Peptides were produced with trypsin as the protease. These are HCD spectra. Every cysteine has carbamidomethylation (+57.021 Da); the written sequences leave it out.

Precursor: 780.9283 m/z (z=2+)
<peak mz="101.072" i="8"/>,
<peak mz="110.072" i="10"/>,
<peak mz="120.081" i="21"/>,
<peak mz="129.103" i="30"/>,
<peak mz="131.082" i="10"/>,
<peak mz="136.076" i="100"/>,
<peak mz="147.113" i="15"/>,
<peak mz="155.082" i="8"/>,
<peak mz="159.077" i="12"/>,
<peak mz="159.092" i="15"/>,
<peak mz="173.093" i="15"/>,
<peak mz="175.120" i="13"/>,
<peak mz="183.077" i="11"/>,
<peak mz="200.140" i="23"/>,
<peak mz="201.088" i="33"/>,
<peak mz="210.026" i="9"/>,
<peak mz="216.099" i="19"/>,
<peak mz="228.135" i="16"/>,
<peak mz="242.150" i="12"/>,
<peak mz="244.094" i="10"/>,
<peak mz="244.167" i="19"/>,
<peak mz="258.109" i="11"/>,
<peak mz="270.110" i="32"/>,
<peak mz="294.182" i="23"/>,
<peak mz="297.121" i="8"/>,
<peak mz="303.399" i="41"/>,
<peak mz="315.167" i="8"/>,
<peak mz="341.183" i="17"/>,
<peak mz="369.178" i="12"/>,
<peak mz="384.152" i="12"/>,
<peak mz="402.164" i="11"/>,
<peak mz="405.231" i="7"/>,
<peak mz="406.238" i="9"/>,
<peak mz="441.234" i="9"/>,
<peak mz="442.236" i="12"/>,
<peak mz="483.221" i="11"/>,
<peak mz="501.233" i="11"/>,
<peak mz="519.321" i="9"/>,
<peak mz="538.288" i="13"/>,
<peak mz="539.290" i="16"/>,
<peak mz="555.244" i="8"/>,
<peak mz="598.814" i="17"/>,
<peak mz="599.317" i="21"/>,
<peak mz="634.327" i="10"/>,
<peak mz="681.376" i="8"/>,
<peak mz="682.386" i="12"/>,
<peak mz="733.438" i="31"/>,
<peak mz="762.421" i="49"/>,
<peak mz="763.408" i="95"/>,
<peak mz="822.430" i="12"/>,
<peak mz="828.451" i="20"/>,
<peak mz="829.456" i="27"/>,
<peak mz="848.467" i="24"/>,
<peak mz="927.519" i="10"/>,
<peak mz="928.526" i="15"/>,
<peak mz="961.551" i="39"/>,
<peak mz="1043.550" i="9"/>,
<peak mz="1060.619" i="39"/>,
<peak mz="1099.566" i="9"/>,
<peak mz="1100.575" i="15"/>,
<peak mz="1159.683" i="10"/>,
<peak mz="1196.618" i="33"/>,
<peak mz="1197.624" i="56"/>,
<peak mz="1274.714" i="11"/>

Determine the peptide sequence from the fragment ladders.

For precursor m/z 780.9283 and charge 2+: neutral mass 1559.842 Da.

The y series is read from the C-terminus and starts from water plus a proton (19.018):
y1 147.113: +128.095 = K
y2 244.167: +97.054 = P
y(n) 733.438: +489.271 = a gap, not read here
y(n) 848.467: +115.029 = D
y(n) 961.551: +113.084 = L/I
y(n) 1060.619: +99.068 = V
y(n) 1159.683: +99.064 = V
y(n) 1274.714: +115.031 = D
Gap between the last y ion and the whole peptide (MH+): 286.14 = a gap, not read here

Take a proton (1.007) as the start and read the b series from the N-terminus:
b2 159.077: +158.070 = possibly A + S, or G + T
b3 216.099: +57.022 = G
b(n) 402.164: +186.065 = possibly W, or A + D, or E + G
b(n) 501.233: +99.069 = V

Across the two ladders, b 216.099 to the complement of y 1274.714: 71.04 = A

Reading, N- to C-terminus: [gap 158.070]GADVVLD[gap 489.271]PK (unresolved stretches are given as masses). I and L are not distinguished.

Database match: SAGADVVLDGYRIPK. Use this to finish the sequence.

SA weighs 158.069, for the gap of 158.070.
GYRI weighs 489.270, for the gap of 489.271.
Total: 1559.831 Da calculated, 1559.842 Da from the precursor.

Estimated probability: 99%
Annotated peaks:
y1+: 147.113
y2+: 244.167
y6+: 733.438
y7+: 848.467
y8+: 961.551
y9+: 1060.619
y10+: 1159.683
y11+: 1274.714
b2+: 159.077
b3+: 216.099
b5+: 402.164
b6+: 501.233
y1-H2O+: 129.103
b5-H2O+: 384.152
b6-H2O+: 483.221
a2+: 131.082
internal GAD: 244.094
Imm-Y: 136.076